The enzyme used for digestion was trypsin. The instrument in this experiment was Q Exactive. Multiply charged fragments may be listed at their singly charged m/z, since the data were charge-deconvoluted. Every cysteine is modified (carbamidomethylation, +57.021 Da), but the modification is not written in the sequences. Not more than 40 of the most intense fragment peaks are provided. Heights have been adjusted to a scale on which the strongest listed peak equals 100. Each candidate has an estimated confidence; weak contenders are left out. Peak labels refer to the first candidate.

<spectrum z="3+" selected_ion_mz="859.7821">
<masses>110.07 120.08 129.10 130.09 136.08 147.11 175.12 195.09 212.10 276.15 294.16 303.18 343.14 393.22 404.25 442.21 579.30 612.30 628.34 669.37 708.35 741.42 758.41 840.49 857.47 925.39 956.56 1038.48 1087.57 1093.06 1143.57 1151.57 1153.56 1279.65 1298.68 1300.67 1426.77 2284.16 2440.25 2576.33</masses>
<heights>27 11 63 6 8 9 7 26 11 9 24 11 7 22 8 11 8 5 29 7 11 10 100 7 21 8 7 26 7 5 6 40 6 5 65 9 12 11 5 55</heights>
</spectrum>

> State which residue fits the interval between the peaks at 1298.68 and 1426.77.
Peak-to-peak difference 128.09; matches lysine (K), residue mass 128.09.

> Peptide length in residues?
Its length is 24 residues.

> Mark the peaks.
imm. H	110.07
y1-H2O	129.10
y1-NH3	130.09
y1	147.11
b2	195.09
int(PN)	212.10
b3-H2O	276.15
b3	294.16
int(PNM)	343.14
b4	393.22
y4	404.25
int(PNMV)	442.21
b5	579.30
b6	708.35
y8	758.41
y9	857.47
b8	925.39
y10	956.56
b9	1038.48
y11	1087.57
y20^2	1093.06
b10	1151.57
b11	1279.65
y13	1298.68
y14	1426.77
y21	2284.16
y23	2440.25

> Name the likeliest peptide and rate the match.
HGVVWEGCLLKPNMVVPGAESGLK - 99%

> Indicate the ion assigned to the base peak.
The peak at m/z 758.41 is the ion y8, which here means the last 8 residues (PGAESGLK), charge 1+.